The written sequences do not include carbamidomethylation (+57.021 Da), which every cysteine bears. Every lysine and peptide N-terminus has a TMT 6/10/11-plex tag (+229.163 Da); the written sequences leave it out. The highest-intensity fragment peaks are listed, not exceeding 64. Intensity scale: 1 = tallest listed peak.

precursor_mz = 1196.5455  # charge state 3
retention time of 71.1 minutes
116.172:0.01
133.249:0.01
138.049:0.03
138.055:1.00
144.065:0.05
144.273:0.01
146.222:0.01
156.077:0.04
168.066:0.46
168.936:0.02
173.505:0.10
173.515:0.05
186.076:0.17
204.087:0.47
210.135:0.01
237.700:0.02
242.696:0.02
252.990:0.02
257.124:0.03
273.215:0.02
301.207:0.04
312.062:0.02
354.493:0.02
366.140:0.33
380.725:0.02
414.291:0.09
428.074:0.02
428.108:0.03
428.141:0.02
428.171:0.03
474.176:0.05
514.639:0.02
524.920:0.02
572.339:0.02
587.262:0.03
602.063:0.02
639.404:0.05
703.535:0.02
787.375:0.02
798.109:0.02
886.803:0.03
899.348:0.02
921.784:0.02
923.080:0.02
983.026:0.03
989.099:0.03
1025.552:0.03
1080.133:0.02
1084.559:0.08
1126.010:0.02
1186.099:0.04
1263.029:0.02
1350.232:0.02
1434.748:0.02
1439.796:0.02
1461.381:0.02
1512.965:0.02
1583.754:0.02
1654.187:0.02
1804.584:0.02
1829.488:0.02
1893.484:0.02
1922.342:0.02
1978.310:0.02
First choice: ALPQPQN[Glycan:HexNAc4Hex5]VTSLLGCTH, probable
Modifications: an N-glycan of composition HexNAc4Hex5 on N7
Formula: C144[13C]4H244N27[15N]O71S
Calculated mass: 3586.6168 Da
Precursor mass error: -0.6 ppm
From protein: Hemopexin (HPX, P02790)
Organism: Homo sapiens
Order not shown by the fragments: P3-Q4, P5-T9, S10-L11, G13-C14
Peak identities:
ion	m/z
y1+	156.077
y2+	257.124
y4+	474.176
y5+	587.262
y7+	787.375
b1+	301.207
b2+	414.291
b4+	639.404
a1+	273.215
HexNAc fragment	138.055
HexNAc fragment	144.065
HexNAc-2H2O	168.066
HexNAc-H2O	186.076
HexNAc	204.087
HexHexNAc	366.140
Y0++	983.026
Y1++	1084.559
Y2++	1186.099

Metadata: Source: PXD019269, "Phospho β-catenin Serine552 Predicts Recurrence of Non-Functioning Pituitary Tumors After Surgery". This sample is of Homo sapiens origin. Phosphoproteomic comparison of non-functioning pituitary neuroendocrine tumours grouped as non-invasive/non-recurrent, invasive and recurrent, aiming to find phosphorylation markers of recurrence after surgery. Tumour lysates were pooled per subgroup, TMT 4-plex labelled, combined, fractionated into 12 fractions and each fraction run in duplicate. Sample conditions: material: pituitary tumour tissue; clinical group: non-functioning pituitary tumour; extract: TiO2 phosphopeptide enrichment; tmt channels: non-invasive/non-recurrent (126), invasive (127, 129), recurrent (130); fraction: bRPLC fraction 7. Protein digestion was performed with trypsin. Tandem mass spectra were obtained on LTQ Orbitrap by means of HCD fragmentation.